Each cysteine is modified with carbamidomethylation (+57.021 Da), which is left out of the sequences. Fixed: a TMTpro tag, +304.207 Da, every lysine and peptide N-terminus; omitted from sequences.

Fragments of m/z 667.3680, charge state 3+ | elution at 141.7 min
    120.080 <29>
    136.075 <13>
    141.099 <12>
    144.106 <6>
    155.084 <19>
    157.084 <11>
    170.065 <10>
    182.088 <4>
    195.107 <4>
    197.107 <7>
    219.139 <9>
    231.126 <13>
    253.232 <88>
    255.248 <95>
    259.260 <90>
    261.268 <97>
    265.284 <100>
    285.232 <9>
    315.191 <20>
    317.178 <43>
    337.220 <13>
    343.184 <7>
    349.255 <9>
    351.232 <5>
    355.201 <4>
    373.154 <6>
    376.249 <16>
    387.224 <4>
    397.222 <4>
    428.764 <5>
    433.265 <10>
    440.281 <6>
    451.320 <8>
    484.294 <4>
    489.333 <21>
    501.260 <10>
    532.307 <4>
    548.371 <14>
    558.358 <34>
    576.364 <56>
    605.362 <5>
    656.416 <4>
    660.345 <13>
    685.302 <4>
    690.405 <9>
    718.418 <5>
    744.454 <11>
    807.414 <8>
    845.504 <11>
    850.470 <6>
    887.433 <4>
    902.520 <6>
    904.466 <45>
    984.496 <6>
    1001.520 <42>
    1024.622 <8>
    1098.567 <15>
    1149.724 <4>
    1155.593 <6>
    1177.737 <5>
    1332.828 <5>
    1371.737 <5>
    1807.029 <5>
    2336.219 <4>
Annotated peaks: 660.345 -> y5, 807.414 -> y6, 904.466 -> y7, 1001.520 -> y8, 501.260 -> y8²⁺, 1098.567 -> y9, 1155.593 -> y10, 376.249 -> b1, 489.333 -> b2, 576.364 -> b3, 744.454 -> b5, 845.504 -> b6, 902.520 -> b7, 343.184 -> y2-H2O, 887.433 -> y7-NH3, 984.496 -> y8-NH3, 558.358 -> b3-H2O, 548.371 -> a3, 120.080 -> imm. F
Peptide: ALSPATGPPPFGLEWR (prob. 99%)
Theoretical neutral mass: 1999.0852 Da | Mass error: -1.5 ppm | Bond coverage: 10 of 15 | Measured neutral mass: 1999.082 Da | Order not fixed by the main ion series: P4-A5, G12-R16

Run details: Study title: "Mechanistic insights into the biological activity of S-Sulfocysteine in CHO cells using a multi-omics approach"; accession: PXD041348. Source organism: Cricetulus griseus. Sample conditions: run type: fraction series; strain: CHO-K1 GS; material: cells; extract: tryptic peptides, high pH reversed-phase fraction; fraction: fraction 4. The digesting enzyme was trypsin. Run on timsTOF Pro.